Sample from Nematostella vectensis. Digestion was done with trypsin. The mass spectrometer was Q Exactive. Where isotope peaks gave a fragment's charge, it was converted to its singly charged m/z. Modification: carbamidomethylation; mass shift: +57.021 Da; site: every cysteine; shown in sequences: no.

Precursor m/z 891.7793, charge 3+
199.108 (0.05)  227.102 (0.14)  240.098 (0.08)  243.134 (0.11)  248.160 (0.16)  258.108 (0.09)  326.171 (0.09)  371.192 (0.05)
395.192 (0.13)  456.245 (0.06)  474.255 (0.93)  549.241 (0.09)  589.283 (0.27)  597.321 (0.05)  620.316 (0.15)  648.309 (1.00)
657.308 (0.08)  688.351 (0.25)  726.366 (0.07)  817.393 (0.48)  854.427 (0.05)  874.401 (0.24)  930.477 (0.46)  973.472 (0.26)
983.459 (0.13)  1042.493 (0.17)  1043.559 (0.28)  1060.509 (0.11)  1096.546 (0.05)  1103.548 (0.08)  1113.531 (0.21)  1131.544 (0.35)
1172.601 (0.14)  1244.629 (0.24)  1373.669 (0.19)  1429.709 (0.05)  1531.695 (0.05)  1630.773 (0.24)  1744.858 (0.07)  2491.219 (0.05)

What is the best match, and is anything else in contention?
RDNYVPEVSALEQELIEVDPETK (99%)

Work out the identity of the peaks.
b5 at 648.31 | y4 at 474.26 | y7 at 817.39 | y8 at 930.48 | b10 at 1131.54 | y9 at 1043.56 | y5 at 589.28 | b8 at 973.47 | y6 at 688.35 | b7 at 874.40 | b14 at 1630.77 | b11 at 1244.63 | b10-H2O at 1113.53 | b12 at 1373.67 | b9-H2O at 1042.49 | y2 at 248.16 | a5 at 620.32 | internal PE at 227.10 | y10 at 1172.60 | b9 at 1060.51 | internal LE at 243.13 | internal VPE at 326.17 | internal EQ at 258.11 | b4 at 549.24 | internal EQ-H2O at 240.10 | a10 at 1103.55 | y4-H2O at 456.25 | internal LEQ at 371.19 | y12 at 1429.71 | internal PEVSAL at 597.32 | internal PE-CO at 199.11

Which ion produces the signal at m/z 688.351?
The ion y6 accounts for m/z 688.351: the last 6 residues (VDPETK), charge 1+.